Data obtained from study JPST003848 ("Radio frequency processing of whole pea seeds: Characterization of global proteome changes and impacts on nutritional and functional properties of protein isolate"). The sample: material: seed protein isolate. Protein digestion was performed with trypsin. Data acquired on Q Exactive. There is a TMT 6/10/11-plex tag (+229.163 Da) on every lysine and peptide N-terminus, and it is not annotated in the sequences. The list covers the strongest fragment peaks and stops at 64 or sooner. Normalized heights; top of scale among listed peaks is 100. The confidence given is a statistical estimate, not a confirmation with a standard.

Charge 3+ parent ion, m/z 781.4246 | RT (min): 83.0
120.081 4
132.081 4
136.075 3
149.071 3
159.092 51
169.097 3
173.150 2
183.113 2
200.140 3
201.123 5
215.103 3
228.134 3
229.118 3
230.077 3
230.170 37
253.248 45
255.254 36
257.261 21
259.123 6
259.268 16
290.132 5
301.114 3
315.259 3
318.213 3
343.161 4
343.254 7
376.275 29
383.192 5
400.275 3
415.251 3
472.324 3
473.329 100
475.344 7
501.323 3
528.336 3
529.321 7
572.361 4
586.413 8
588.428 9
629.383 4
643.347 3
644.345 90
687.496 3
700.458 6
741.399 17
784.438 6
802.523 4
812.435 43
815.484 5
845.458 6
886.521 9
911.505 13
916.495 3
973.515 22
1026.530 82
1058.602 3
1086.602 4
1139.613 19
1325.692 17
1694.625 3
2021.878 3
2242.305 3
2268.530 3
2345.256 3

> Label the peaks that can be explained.
376.275	y1 +K
473.329	y2 +P
586.413	y3 +L
700.458	y4 +N
815.484	y5 +D
886.521	y6 +A
343.254	b1 +L
400.275	b2 +G
529.321	b3 +E
644.345	b4 +D
741.399	b5 +P
812.435	b6 +A
911.505	b7 +V
1026.530	b8 +D
1139.613	b9 +I
1325.692	b10 +W
315.259	a1
501.323	a3
784.438	a6
169.097	int PA
200.140	int NL-CO
201.123	int DI-CO
215.103	int VD
228.134	int NL
229.118	int DI
230.077	int DN
301.114	int ADN
343.161	int DNL
383.192	int DPAV
159.092	Imm-W
230.170	intact tag

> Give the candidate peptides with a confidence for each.
LGEDPAVDIWMADNLPK
Probability: 99%
Probable co-eluting peptide: GQLTSEAGIVENLDVLVK (3+), giving b2 415.251, y2 475.344, b3 528.336, y3 588.428, b4 629.383, y4 687.496, y5 802.523, b6 845.458, b7 916.495, b8 973.515, b9 1086.602